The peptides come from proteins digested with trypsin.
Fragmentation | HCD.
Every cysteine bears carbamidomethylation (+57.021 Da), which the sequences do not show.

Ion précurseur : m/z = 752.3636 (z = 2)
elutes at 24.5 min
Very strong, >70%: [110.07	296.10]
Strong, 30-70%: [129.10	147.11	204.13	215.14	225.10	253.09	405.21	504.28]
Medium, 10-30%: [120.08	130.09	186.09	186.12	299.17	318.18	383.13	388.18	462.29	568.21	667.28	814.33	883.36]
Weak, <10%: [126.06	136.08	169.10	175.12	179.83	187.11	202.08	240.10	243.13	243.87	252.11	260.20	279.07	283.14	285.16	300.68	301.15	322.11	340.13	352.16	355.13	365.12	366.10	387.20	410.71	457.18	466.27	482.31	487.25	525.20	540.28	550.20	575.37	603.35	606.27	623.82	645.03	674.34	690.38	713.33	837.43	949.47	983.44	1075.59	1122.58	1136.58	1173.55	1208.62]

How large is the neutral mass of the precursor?
From (m/z − 1.00728) × 2 we get 1502.713 Da.

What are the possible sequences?
[Carbamyl]-DHSGQVFSVVSNGK (firm, 99%)

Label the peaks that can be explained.
147.11,y1
204.13,y2
318.18,y3
405.21,y4
504.28,y5
603.35,y6
690.38,y7
837.43,y8
1208.62,y12
296.10,b2
383.13,b3
568.21,b5
667.28,b6
129.10,y1-H2O
130.09,y1-NH3
186.12,y2-H2O
187.11,y2-NH3
301.15,y3-NH3
387.20,y4-H2O
388.18,y4-NH3
487.25,y5-NH3
410.71,y8-NH3²⁺
365.12,b3-H2O
550.20,b5-H2O
883.36,b8-H2O
355.13,a3
186.09,internal-GQ
202.08,internal-SN
225.10,internal-HS
285.16,internal-GQV
110.07,immonium H
120.08,immonium F

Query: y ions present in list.
y1, y2, y3, y4, y5, y6, y7, y8 and y12.

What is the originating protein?
Thrombospondin-1 (THBS1, P07996), residues 111 to 124.

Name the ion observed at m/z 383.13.
m/z 383.13 is labelled b3, which refers to the first 3 residues (DHS), charge 1+.

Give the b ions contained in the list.
b2, b3, b5 and b6.